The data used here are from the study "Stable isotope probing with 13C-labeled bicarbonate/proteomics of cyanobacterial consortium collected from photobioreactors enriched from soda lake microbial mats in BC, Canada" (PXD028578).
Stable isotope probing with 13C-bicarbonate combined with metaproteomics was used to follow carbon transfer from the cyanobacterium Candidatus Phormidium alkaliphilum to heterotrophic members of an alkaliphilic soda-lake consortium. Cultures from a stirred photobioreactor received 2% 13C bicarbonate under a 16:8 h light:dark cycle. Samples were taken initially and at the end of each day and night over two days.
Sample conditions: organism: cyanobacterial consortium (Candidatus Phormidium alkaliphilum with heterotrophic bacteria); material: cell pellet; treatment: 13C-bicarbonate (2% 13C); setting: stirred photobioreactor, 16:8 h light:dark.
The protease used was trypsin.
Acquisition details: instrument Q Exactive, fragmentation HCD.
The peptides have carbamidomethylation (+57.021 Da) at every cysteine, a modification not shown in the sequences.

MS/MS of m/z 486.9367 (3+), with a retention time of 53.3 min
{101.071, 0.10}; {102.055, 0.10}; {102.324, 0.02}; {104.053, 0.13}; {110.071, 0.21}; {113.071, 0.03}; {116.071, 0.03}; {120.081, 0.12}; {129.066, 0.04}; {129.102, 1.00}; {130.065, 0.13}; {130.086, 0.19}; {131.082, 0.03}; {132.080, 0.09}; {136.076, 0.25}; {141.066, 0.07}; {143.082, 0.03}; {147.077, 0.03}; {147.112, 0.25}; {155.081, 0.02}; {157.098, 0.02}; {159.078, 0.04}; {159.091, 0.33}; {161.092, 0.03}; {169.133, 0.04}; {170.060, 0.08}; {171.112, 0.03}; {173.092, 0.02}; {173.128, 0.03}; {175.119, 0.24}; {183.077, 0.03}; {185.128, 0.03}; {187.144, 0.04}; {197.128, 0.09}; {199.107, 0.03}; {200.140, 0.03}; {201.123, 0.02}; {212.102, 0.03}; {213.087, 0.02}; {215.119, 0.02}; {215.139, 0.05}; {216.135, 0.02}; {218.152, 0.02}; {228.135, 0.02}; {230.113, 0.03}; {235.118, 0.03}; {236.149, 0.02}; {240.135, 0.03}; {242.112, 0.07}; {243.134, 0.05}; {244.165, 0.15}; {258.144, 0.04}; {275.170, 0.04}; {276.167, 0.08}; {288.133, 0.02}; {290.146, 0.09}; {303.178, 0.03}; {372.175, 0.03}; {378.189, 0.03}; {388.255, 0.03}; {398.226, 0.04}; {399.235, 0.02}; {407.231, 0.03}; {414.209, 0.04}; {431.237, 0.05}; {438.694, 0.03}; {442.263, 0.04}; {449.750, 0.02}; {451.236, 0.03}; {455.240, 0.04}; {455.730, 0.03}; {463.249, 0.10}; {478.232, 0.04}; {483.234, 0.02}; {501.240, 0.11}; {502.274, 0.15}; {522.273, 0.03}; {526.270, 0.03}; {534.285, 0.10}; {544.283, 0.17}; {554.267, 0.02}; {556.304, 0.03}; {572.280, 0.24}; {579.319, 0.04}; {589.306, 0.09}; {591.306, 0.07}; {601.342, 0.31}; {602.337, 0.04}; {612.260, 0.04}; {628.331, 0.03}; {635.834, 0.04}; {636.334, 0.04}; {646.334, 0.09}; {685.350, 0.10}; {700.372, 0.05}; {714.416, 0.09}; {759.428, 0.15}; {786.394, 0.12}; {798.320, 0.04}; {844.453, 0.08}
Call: RDAASAKLEELQK
Posterior probability: 99%
PTMs: none; Formula: C61H107N19O22; Precursor error: +3.1 ppm; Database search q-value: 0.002
Fragment assignments: Q immonium = 101.071; E immonium = 102.055; y1-H2O = 129.102; y1-NH3 = 130.086; y1 = 147.112; y2-NH3 = 258.144; y2 = 275.170; y3 = 388.255; b8-H2O^2+ = 398.226; b8^2+ = 407.231; b4 = 414.209; b5-H2O = 483.234; b5 = 501.240; a6 = 544.283; b6-H2O = 554.267; b6 = 572.280; y5-H2O = 628.331; y5 = 646.334; b7 = 700.372; y6 = 759.428